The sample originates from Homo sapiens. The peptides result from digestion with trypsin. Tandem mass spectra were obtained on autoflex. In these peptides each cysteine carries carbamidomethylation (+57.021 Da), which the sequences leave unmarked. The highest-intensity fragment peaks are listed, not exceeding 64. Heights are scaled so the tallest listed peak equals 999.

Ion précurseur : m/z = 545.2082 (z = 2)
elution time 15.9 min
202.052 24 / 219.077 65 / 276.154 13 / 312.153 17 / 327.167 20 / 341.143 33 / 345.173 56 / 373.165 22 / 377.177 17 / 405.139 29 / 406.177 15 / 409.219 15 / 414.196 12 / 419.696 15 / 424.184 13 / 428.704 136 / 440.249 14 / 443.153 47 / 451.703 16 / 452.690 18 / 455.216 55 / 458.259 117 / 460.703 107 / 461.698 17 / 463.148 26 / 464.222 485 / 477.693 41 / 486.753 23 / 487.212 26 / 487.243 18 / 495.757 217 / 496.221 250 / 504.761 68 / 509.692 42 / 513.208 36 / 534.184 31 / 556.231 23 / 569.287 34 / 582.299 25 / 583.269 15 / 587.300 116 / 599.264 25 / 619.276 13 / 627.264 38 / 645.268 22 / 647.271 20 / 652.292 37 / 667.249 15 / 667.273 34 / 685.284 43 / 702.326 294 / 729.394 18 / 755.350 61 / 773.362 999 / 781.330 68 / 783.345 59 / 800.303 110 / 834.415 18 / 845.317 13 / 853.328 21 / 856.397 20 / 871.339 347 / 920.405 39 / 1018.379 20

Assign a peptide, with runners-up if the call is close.
AM(ox)ADELS(ph)EK
P(correct): 99%

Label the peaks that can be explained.
219.077  b2
276.154  y2
341.143  b4-CH4SO
345.173  y3-H3PO4
405.139  b4
443.153  y3
458.259  y4-H3PO4
460.703  y8-H3PO4++
463.148  internal M(ox)ADE
477.693  y8-CH4SO++
496.221  prec-H3PO4++
509.692  y8++
513.208  prec-CH4SO++
534.184  b5
556.231  y4
583.269  b6-CH4SO
587.300  y5-H3PO4
619.276  a6
647.271  b6
667.273  y5-H2O
685.284  y5
702.326  y6-H3PO4
773.362  y7-H3PO4
800.303  y6
853.328  y7-H2O
871.339  y7
920.405  y8-H3PO4
1018.379  y8

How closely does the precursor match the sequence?
The theoretical m/z is 545.2121, which gives an error of -7.2 ppm.